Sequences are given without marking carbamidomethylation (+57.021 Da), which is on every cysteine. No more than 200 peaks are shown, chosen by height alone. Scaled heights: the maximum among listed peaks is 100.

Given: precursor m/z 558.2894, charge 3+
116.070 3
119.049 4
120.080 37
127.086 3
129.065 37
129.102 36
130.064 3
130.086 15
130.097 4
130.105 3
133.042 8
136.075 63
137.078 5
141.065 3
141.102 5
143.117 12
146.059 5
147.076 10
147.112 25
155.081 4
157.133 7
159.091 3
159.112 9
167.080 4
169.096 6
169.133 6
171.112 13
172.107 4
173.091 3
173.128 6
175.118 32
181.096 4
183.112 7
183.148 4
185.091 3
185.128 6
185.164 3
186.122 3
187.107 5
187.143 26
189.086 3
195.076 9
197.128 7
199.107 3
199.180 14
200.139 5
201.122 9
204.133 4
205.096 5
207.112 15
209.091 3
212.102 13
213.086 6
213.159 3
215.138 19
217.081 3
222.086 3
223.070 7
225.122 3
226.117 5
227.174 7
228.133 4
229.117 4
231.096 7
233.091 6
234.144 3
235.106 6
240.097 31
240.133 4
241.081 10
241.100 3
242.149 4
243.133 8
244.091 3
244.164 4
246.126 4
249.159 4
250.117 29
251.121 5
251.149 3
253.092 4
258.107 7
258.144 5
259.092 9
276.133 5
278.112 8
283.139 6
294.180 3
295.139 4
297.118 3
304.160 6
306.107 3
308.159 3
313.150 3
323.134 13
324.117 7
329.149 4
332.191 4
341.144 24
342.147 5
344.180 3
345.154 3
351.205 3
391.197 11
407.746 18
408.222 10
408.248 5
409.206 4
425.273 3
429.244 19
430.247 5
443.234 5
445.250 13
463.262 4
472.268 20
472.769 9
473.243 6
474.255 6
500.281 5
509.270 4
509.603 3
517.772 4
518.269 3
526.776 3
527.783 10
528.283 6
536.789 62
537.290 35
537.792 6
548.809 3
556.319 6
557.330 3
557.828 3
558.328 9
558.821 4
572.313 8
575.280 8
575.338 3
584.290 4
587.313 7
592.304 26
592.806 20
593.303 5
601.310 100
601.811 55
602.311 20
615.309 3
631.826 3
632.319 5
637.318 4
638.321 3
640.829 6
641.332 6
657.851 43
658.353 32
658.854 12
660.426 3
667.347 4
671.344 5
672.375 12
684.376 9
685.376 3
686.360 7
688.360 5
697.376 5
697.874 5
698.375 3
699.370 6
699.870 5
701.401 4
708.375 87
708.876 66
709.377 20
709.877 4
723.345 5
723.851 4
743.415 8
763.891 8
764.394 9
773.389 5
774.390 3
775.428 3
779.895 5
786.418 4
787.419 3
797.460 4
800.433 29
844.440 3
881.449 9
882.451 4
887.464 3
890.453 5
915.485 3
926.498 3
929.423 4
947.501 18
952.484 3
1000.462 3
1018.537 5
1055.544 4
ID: EQTLEEEIQLRER (almost certain, 99%)
PTMs: none | Chemical formula: C69H117N21O27 | Precursor mass error: +2.1 ppm | Explained intensity: 44% | Protein: Myosin tail domain-containing protein (LOC115593208, A0A671VLB5) | Taxon: Sparus aurata | Measured neutral mass: 1671.846 Da | Residues the ladder does not order: E1-Q2, Q9-R11
Ion assignments: y1 +R (175.118); y2 +E (304.160); y5 +QLR (701.401); y5^2 (351.205); y6^2 +I (407.746); y7^2 +E (472.268); y8^2 +E (536.789); y9^2 +E (601.310); y10^2 +L (657.851); y11^2 +T (708.375); b2 +EQ (258.107); y3-NH3 (443.234); y4-NH3 (556.319); y5-NH3 (684.376); y6-NH3 (797.460); y7-NH3 (926.498); y7-H2O^2 (463.262); y8-NH3 (1055.544); y8-H2O^2 (527.783); y9-H2O^2 (592.304); y11-H2O^2 (699.370); y12-NH3^2 (763.891); b2-H2O (240.097); b2-NH3 (241.081); b3-H2O (341.144); internal TLE (344.180); b2-H2O 13C (241.100); b3-H2O 13C (342.147); y6^2 13C (408.248); y7^2 13C (472.769); y8-H2O^2 13C (528.283); y8^2 13C (537.290); y8^2 13C2 (537.792); y9-H2O^2 13C (592.806); y9-H2O^2 13C2 (593.303); y9^2 13C (601.811); y9^2 13C2 (602.311); y10^2 13C (658.353); y10^2 13C2 (658.854); y5-NH3 13C (685.376); y11-H2O^2 13C (699.870); y11^2 13C (708.876); y11^2 13C2 (709.377); y11^2 13C3 (709.877); y12-NH3^2 13C (764.394)

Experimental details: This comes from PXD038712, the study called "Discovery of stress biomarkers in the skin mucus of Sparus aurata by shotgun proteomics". Derived from Sparus aurata. Sample details: material: skin mucus; treatment: hypoxia. Digestion of the proteins employed trypsin. Data were collected on Q Exactive.